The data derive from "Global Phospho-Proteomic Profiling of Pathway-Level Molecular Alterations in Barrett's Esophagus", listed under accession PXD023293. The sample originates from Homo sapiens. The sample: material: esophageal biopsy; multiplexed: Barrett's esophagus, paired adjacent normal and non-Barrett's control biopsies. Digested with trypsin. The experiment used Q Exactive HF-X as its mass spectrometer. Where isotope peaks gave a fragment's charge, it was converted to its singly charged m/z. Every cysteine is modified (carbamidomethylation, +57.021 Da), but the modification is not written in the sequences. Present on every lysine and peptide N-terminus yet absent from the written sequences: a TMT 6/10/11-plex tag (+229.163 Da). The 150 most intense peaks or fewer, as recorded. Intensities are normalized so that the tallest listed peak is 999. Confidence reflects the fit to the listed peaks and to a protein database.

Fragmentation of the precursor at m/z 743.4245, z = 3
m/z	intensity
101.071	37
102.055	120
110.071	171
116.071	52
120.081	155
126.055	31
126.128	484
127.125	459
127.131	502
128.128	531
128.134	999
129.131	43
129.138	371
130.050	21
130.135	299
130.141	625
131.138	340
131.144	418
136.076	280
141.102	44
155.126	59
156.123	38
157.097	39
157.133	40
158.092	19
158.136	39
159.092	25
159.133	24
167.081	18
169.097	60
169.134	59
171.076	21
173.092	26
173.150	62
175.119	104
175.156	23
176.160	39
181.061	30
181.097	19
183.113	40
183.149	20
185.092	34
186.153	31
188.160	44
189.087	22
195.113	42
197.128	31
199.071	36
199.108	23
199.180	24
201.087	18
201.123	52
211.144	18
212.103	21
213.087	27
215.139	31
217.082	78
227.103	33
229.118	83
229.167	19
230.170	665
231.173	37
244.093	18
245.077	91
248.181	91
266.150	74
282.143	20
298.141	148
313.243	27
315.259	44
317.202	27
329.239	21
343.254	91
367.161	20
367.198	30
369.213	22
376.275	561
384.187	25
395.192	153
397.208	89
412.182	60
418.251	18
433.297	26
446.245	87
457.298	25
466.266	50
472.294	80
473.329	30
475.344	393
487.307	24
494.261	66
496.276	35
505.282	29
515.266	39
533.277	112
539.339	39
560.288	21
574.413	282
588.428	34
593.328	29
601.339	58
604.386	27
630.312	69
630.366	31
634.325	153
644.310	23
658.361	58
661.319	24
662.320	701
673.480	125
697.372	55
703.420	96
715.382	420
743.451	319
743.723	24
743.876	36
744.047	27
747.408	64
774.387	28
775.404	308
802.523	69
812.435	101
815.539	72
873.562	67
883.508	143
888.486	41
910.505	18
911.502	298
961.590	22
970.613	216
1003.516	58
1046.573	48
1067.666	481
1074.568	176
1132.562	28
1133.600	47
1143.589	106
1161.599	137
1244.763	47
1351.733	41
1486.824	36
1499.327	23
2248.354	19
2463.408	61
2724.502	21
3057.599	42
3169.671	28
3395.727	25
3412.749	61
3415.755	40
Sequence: LEEGGPVYSPPAEVVVK
Estimated probability: 0.99
Modifications: only the fixed ones
Chemical formula: C97[13C]8H168N20[15N]2O30
Precursor error: +0.5 ppm
Matched intensity: 70%
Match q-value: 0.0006
Neutral mass: 2227.252 Da
Explained peaks: tag reporter (128.134), cleaved tag (230.170), tag reporter (130.141), y1 (376.275), tag reporter (128.128), tag reporter (127.131), tag reporter (126.128), y8 (1067.666), tag reporter (127.125), b5 (715.382), tag reporter (131.144), y2 (475.344), tag reporter (129.138), tag reporter (131.138), tag reporter (130.135), b7 (911.502), y3 (574.413), immonium Y (136.076), y7 (970.613), b8 (1074.568), int(PPAE) (395.192), int(PAE) (298.141), a7 (883.508), b9 (1161.599), y4 (673.480), immonium E (102.055), b9-H2O (1143.589), b6 (812.435), b1 (343.254), int(PAEV) (397.208), int(EV) (229.118), b2 (472.294), int(PPA) (266.150), y5 (802.523), y6 (873.562), int(PPAEV) (494.261), int(PA) (169.097), int(PV-CO) (169.134), b3 (601.339), b4 (658.361), b5-H2O (697.372), int(EV-CO) (201.123), a8 (1046.573), a9 (1133.600), int(PA-CO) (141.102), a1 (315.259), tag reporter (129.131), int(PP) (195.113), int(SP-CO) (157.097), cleaved tag M+1 (231.173), int(PAEVV) (496.276), int(SP) (185.092), int(PV) (197.128), a4 (630.366), int(PPAEVV) (593.328), int(AE-CO) (173.092), int(GGP) (212.103), int(SPP) (282.143), int(AE) (201.087), int(EGG) (244.093), int(SP-H2O) (167.081)